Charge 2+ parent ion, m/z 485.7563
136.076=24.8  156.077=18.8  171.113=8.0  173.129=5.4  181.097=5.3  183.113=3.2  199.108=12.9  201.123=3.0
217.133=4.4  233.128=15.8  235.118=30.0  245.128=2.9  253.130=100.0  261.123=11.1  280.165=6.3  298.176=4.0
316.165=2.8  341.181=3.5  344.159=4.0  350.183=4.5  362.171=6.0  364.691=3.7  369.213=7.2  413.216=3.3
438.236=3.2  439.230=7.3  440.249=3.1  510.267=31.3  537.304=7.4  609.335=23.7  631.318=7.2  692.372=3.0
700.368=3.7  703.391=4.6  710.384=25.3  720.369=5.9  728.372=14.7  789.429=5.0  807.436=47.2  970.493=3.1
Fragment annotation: {"y1 +H": 156.077, "y2 +P": 253.130, "y4 +SV": 439.230, "y5 +A": 510.267, "y6 +V": 609.335, "y7 +T": 710.384, "y8 +P": 807.436, "b2 +YP": 261.123, "b3 +T": 362.171, "y2-H2O": 235.118, "y7-H2O": 692.372, "y8-H2O": 789.429, "b3-H2O": 344.159, "b7-H2O": 700.368, "a2": 233.128, "p": 970.493, "int. VA": 171.113, "int. TV-CO": 173.129, "int. PT-H2O": 181.097, "int. TV-H2O": 183.113, "int. PT": 199.108, "int. TV": 201.123, "int. PTV-H2O": 280.165, "int. PTV": 298.176, "int. PTVA": 369.213, "imm Y": 136.076}
Rank 1: YPTVASVPH
Reliability: very strong, 99%
PTMs: none
Chemical formula: C45H67N11O13
Monoisotopic mass: 969.4920 Da
Precursor error: +6.2 ppm
Cleavages seen: 7 of 8
Residues whose order the peaks leave open: S6-V7

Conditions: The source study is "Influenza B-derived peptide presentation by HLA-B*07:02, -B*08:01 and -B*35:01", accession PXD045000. Sampled organism(s): Homo sapiens. Experimental condition: strain: C1R.B*35:01; material: B-lymphoblastoid cells; genotype: transfected with HLA-B*35:01; treatment: uninfected; extract: HLA class I peptides immunopurified with W6/32 antibody; fraction: pool 2. Digestion: none; peptides measured without protease treatment. Mass spectrometer used: Q Exactive.